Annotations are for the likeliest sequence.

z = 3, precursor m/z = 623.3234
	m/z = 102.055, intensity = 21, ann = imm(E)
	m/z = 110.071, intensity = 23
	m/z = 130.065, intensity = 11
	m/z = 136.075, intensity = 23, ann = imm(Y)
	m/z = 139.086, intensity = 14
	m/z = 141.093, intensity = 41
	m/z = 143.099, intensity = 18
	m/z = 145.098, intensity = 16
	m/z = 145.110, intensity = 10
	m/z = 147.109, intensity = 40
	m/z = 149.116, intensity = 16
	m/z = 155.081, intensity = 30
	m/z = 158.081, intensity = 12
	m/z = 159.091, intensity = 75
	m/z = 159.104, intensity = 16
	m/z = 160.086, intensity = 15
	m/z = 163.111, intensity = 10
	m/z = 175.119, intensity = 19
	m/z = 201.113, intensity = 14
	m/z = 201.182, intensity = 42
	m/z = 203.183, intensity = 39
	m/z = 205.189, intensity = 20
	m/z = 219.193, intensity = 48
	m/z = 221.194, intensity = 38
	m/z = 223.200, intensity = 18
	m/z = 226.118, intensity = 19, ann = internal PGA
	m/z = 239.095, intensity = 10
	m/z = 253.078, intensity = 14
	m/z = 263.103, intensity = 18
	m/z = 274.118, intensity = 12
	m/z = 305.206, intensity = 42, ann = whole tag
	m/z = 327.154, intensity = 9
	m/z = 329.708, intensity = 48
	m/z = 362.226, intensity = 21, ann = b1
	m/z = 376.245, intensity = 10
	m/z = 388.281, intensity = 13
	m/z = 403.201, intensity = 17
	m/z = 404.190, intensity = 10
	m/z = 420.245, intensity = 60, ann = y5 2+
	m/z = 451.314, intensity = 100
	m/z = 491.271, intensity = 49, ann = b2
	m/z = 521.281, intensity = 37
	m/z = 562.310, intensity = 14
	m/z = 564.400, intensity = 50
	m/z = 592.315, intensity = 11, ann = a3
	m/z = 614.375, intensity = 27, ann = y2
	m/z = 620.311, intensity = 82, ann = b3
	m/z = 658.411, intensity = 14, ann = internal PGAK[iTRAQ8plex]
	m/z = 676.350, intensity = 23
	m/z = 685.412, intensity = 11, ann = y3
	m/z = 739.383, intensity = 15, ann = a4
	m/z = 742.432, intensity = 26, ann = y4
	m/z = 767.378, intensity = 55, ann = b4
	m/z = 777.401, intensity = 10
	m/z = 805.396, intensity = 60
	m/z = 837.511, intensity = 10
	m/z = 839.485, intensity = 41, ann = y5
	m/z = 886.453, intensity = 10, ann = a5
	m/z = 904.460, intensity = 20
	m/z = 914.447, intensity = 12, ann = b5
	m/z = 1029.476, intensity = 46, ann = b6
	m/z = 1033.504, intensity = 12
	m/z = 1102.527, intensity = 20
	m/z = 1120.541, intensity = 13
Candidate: [iTRAQ8plex]-GEEFFDPGAK[iTRAQ8plex]Y - 99%
Modifications: an iTRAQ 8-plex tag on the N-terminus and an iTRAQ 8-plex tag on K10
Theoretical neutral mass: 1866.9613 Da
Matched intensity: 34%
Backbone bonds with an ion: 9 of 10
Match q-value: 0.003
Source protein: Angiotensin-converting enzyme (C7M84_002895, A0A3R7PPB7)
Residues: 399-409
Specificity: one end was not made by the enzyme

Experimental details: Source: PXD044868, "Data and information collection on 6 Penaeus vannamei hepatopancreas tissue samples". The sample was taken from Penaeus vannamei. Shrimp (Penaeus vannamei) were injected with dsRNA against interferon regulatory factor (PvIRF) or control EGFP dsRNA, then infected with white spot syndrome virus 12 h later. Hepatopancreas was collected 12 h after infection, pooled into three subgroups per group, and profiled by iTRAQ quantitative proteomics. The proteins had been digested by trypsin. Analysis was carried out on Q Exactive HF.